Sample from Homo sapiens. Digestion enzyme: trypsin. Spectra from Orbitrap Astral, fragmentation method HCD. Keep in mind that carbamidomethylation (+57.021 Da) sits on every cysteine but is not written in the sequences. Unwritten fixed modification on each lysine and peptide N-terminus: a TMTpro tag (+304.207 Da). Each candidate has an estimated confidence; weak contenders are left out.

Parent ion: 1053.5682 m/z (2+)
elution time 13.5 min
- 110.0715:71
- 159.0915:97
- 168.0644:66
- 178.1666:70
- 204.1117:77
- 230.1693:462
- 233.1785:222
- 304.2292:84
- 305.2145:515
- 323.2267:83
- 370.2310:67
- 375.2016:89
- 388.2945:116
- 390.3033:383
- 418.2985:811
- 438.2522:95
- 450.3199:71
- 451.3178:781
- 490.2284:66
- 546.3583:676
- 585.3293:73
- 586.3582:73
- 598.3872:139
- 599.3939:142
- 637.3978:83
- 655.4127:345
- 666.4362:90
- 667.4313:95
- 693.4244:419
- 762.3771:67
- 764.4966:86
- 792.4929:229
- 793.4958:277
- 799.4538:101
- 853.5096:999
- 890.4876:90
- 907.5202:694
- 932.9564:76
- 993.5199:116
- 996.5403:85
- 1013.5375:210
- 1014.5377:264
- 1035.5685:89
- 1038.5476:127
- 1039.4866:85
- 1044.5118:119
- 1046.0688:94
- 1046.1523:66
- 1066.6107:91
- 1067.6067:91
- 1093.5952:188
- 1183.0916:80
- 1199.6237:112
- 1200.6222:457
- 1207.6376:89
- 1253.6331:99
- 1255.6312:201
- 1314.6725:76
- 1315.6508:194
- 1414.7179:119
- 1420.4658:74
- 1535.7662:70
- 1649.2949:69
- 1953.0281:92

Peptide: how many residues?
Peptide length = 12 residues.

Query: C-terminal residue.
Lysine, written K.

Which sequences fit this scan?
IQFVDWCPTGFK
Confidence: very strong

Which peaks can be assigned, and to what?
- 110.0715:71 [none]
- 159.0915:97 [imm W]
- 168.0644:66 [none]
- 178.1666:70 [none]
- 204.1117:77 [none]
- 230.1693:462 [none]
- 233.1785:222 [none]
- 304.2292:84 [none]
- 305.2145:515 [intact tag]
- 323.2267:83 [none]
- 370.2310:67 [none]
- 375.2016:89 [int QFV]
- 388.2945:116 [none]
- 390.3033:383 [a1+]
- 418.2985:811 [b1+]
- 438.2522:95 [none]
- 450.3199:71 [none]
- 451.3178:781 [y1+]
- 490.2284:66 [int QFVD]
- 546.3583:676 [b2+]
- 585.3293:73 [none]
- 586.3582:73 [none]
- 598.3872:139 [y2+]
- 599.3939:142 [none]
- 637.3978:83 [y3-H2O+]
- 655.4127:345 [y3+]
- 666.4362:90 [none]
- 667.4313:95 [none]
- 693.4244:419 [b3+]
- 762.3771:67 [none]
- 764.4966:86 [a4+]
- 792.4929:229 [b4+]
- 793.4958:277 [none]
- 799.4538:101 [none]
- 853.5096:999 [y5+]
- 890.4876:90 [b5-NH3+]
- 907.5202:694 [b5+]
- 932.9564:76 [none]
- 993.5199:116 [none]
- 996.5403:85 [none]
- 1013.5375:210 [y6+]
- 1014.5377:264 [y6+ M+1]
- 1035.5685:89 [none]
- 1038.5476:127 [none]
- 1039.4866:85 [none]
- 1044.5118:119 [none]
- 1046.0688:94 [none]
- 1046.1523:66 [none]
- 1066.6107:91 [none]
- 1067.6067:91 [none]
- 1093.5952:188 [b6+]
- 1183.0916:80 [none]
- 1199.6237:112 [y7+]
- 1200.6222:457 [none]
- 1207.6376:89 [none]
- 1253.6331:99 [b7+]
- 1255.6312:201 [none]
- 1314.6725:76 [none]
- 1315.6508:194 [none]
- 1414.7179:119 [none]
- 1420.4658:74 [none]
- 1535.7662:70 [none]
- 1649.2949:69 [none]
- 1953.0281:92 [none]

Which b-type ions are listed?
b1, b2, b3, b4, b5, b6 and b7.

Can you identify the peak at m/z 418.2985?
The ion observed at m/z 418.2985 is b1+. It represents the first residue (I), charge 1+.

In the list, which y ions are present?
y1, y2, y3, y5, y6 and y7.